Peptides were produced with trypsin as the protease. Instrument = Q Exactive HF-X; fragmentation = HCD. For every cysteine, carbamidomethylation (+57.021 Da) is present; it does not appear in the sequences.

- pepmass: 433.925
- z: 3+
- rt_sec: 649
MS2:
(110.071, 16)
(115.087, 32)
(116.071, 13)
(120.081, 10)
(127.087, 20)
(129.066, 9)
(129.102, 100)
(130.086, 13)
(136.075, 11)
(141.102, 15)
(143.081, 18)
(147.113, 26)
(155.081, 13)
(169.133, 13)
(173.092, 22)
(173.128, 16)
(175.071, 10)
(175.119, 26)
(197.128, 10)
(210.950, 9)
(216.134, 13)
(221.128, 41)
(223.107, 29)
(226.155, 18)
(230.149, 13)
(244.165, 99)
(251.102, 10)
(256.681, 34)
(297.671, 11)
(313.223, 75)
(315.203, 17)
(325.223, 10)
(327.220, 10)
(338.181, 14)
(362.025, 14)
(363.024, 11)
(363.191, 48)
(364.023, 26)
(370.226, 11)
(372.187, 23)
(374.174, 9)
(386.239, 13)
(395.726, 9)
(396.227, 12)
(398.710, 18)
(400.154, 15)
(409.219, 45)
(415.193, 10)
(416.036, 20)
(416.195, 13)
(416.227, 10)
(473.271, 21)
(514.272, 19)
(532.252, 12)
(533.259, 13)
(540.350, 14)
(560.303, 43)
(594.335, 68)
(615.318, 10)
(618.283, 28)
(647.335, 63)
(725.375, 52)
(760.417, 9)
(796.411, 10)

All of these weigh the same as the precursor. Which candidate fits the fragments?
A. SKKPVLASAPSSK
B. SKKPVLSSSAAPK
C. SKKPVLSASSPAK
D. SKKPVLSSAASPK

B, i.e. SKKPVLSSSAAPK. Matched b and y ions per candidate: 6 for A, 11 for B, 8 for C and 9 for D.

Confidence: very high, 99%
Marked peaks:
147.113 → y1
244.165 → y2
315.203 → y3
386.239 → y4
473.271 → y5
560.303 → y6
647.335 → y7
760.417 → y8
216.134 → b2
540.350 → b5
327.220 → b6++
129.102 → y1-H2O
130.086 → y1-NH3
226.155 → y2-H2O
325.223 → KPV internal